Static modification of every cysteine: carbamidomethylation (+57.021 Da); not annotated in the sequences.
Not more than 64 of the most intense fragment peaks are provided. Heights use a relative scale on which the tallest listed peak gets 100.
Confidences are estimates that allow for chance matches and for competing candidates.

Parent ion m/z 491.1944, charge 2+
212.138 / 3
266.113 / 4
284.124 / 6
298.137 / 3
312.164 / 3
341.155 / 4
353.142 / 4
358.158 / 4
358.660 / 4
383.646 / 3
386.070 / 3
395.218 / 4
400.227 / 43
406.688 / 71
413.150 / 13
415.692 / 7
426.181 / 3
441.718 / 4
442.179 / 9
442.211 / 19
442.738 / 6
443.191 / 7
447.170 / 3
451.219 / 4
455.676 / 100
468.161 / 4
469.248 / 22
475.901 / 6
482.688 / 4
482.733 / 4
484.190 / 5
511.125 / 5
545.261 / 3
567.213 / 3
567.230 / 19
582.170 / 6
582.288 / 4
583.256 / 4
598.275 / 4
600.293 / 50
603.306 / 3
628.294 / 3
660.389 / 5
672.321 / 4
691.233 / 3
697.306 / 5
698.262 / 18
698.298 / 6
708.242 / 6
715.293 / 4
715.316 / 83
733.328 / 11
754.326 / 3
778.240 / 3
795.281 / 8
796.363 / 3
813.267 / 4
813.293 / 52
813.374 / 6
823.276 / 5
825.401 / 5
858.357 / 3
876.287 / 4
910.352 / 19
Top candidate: APDMS(+79.97)PQR
Chance of being right: 0.99
Modified residues: phosphorylation on S5; Elemental formula: C36H61N12O16PS; Calculated mass: 980.3787 Da; Mass error: -4.5 ppm; Matched intensity: 73%; Bond coverage: 5 of 7; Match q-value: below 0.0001; Source protein: RBBP8 N-terminal-like protein (RBBP8NL, Q8NC74); Residues whose order the peaks leave open: P6-R8
Fragment annotation:
ion	m/z
y7(2+)	455.676
y6-H3PO4	715.316
y7-H3PO4(2+)	406.688
y6	813.293
y5-H3PO4	600.293
y3	400.227
y4-H3PO4	469.248
p-H3PO4(2+)	442.211
y7	910.352
y4	567.230
y5	698.262
y6-H2O	795.281
b3	284.124
b5	582.170
b5-H3PO4	484.190
internal PDMS(+79.97)	511.125
b3-H2O	266.113
y6-H3PO4(2+)	358.158
p-NH3(2+)	482.688
y7-NH3(2+)	447.170

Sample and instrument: Sample source (organism): Homo sapiens. Proteins were proteolysed with trypsin. Acquired on autoflex.